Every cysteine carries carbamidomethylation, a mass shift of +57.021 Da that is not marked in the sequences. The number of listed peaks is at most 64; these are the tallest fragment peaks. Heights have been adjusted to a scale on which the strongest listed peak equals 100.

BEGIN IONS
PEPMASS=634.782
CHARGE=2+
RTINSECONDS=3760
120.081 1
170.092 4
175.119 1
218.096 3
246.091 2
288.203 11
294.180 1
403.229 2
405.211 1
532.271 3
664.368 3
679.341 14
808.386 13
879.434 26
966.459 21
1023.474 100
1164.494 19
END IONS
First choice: NMGSAEFEDIR
Reliability: 99%
Alternative assignments: n/a
Mods: none; Formula: C52H81N15O20S; Theoretical neutral mass: 1267.5503 Da; Intensity explained: 76%; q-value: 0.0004; From protein: Collagen alpha-6(VI) chain (COL6A6, A6NMZ7); Position in protein: 1975-1985; Precursor neutral mass: 1267.549 Da; Stretches of unproven order: N1-M2, S4-A5
Assigned peaks:
Imm-F 120.081
y1+ 175.119
a2+ 218.096
b2+ 246.091
y2+ 288.203
y3+ 403.229
y4+ 532.271
y5+ 679.341
y6+ 808.386
y8+ 966.459
y9+ 1023.474

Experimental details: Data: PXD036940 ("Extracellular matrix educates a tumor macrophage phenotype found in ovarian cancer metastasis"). The sample was taken from Homo sapiens. Recorded for this sample: clinical group: ovarian cancer metastasis; extract: ECM enrichment, urea solubilization, trypsin digest. Proteolytic enzyme: trypsin. The measurements were made on Q Exactive.